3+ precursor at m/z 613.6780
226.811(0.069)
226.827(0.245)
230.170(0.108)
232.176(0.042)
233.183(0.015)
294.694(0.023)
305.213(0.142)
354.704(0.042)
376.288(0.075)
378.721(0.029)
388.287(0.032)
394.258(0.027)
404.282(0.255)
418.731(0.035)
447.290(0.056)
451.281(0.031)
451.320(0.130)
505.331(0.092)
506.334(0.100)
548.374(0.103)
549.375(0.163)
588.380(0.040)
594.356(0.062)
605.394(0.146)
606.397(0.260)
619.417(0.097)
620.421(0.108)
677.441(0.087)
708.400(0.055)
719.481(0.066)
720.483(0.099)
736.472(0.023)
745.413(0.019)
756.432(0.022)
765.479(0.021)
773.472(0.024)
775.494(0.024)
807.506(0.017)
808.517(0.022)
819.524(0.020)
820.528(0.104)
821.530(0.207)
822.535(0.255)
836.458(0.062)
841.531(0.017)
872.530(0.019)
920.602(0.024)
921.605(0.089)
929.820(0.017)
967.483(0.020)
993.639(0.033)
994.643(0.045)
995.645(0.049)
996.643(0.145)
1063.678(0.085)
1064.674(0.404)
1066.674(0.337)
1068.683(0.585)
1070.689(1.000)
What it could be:
1. (tmtpro)-AAFNQMVQGHK(tmtpro): probable, 90%
Formula: C69[13C]14H133N19[15N]4O21S; Mass error: +0.2 ppm; Cleavages seen: 7 of 10; Residues whose order the peaks leave open: A1-A2, V7-G9
Ions assigned:
226.811(0.069) n/a
226.827(0.245) n/a
230.170(0.108) n/a
232.176(0.042) n/a
233.183(0.015) n/a
294.694(0.023) y2^2
305.213(0.142) tag ion
354.704(0.042) n/a
376.288(0.075) n/a
378.721(0.029) y4-17^2
388.287(0.032) n/a
394.258(0.027) n/a
404.282(0.255) n/a
418.731(0.035) n/a
447.290(0.056) b2
451.281(0.031) n/a
451.320(0.130) y1
505.331(0.092) n/a
506.334(0.100) n/a
548.374(0.103) n/a
549.375(0.163) n/a
588.380(0.040) y2
594.356(0.062) b3
605.394(0.146) n/a
606.397(0.260) n/a
619.417(0.097) n/a
620.421(0.108) n/a
677.441(0.087) n/a
708.400(0.055) b4
719.481(0.066) n/a
720.483(0.099) n/a
736.472(0.023) n/a
745.413(0.019) n/a
756.432(0.022) y4-17
765.479(0.021) n/a
773.472(0.024) n/a
775.494(0.024) n/a
807.506(0.017) n/a
808.517(0.022) n/a
819.524(0.020) n/a
820.528(0.104) n/a
821.530(0.207) n/a
822.535(0.255) n/a
836.458(0.062) b5
841.531(0.017) n/a
872.530(0.019) y5
920.602(0.024) n/a
921.605(0.089) n/a
929.820(0.017) n/a
967.483(0.020) n/a
993.639(0.033) n/a
994.643(0.045) n/a
995.645(0.049) n/a
996.643(0.145) n/a
1063.678(0.085) n/a
1064.674(0.404) n/a
1066.674(0.337) n/a
1068.683(0.585) n/a
1070.689(1.000) n/a

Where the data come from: Proteolytic enzyme: trypsin. Acquired on Orbitrap Fusion Lumos.